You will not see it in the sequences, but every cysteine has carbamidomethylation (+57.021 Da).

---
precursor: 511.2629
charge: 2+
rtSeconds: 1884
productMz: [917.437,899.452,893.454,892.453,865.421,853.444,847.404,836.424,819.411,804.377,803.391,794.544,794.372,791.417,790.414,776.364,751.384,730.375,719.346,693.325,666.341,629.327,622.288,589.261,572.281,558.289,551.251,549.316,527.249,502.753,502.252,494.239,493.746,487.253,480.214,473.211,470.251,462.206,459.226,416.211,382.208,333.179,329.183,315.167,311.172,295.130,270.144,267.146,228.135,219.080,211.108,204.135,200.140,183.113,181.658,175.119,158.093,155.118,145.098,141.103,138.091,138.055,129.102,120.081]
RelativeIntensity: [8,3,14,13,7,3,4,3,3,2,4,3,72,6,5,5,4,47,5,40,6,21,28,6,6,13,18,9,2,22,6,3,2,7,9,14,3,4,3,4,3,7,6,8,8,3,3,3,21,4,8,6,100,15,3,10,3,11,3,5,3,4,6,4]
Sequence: RNSDVFQR, 0.90
Molecular formula: C42H68N16O14 | Matched intensity: 14% | Bond coverage: 6 of 7 | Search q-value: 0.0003 | Protein: Methionine--tRNA ligase (metG, P9WFU5) | Species: Mycobacterium tuberculosis
Assignments: 175.119 [y1], 549.316 [y4], 751.384 [y6], 865.421 [y7], 473.211 [b4], 572.281 [b5], 719.346 [b6], 847.404 [b7], 158.093 [y1-NH3], 819.411 [a7], 502.252 [prec-H2O(2+)], 502.753 [prec-NH3(2+)], 120.081 [Imm-F]

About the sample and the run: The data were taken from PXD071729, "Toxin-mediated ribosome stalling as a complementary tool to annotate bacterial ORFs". The sample was obtained from Mycobacterium tuberculosis H37Rv. Proteins were proteolysed with trypsin. Source instrument: Orbitrap Eclipse.